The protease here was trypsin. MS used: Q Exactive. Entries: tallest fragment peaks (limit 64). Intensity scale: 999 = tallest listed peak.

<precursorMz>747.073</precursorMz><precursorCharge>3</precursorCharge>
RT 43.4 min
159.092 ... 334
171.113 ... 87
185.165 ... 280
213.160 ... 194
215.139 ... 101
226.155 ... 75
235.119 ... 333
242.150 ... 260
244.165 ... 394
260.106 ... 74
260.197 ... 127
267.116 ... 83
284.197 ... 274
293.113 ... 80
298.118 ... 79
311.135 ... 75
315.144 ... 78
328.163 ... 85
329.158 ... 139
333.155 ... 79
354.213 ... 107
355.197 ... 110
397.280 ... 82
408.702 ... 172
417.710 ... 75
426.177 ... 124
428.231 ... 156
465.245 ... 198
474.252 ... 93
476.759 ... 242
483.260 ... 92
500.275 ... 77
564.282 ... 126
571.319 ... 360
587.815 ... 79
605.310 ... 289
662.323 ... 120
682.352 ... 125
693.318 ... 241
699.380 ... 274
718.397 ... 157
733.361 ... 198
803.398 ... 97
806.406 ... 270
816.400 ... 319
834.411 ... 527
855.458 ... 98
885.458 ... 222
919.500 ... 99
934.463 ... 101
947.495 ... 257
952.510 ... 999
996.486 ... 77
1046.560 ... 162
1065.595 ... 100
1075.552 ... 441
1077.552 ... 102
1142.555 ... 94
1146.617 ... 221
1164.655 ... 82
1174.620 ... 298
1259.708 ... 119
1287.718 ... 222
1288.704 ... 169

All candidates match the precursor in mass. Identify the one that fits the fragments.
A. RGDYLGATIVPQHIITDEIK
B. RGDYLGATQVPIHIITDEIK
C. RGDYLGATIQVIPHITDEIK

C, i.e. RGDYLGATIQVIPHITDEIK. The number of matched b and y ions is 11 for A, 8 for B and 20 for C.

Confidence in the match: 99%
Peak identities: 260.197 is y2 +IK, 718.397 is y6, 855.458 is y7 +H, 428.231 is y7^2+, 952.510 is y8 +P, 476.759 is y8^2+, 1065.595 is y9 +I, 1164.655 is y10 +V, 329.158 is b3 +RGD, 605.310 is b5 +YL, 662.323 is b6 +G, 733.361 is b7 +A, 834.411 is b8 +T, 417.710 is b8^2+, 947.495 is b9 +I, 474.252 is b9^2+, 1075.552 is b10 +Q, 1174.620 is b11 +V, 587.815 is b11^2+, 1287.718 is b12 +I, 816.400 is b8-H2O, 408.702 is b8-H2O^2+, 465.245 is b9-H2O^2+, 919.500 is a9, 1259.708 is a12, 171.113 is int(LG), 215.139 is int(TI), 235.119 is int(PH), 242.150 is int(IQ), 564.282 is int(PHITD), 693.318 is int(PHITDE)
Likely also present: VLETTMQMYEQWQAQQPK, charge 3, m/z 747.02; its peaks: 213.160 is b2, 244.165 is y2, 571.319 is y5, 699.380 is y6, 803.398 is b7, 885.458 is y7, 1142.555 is y9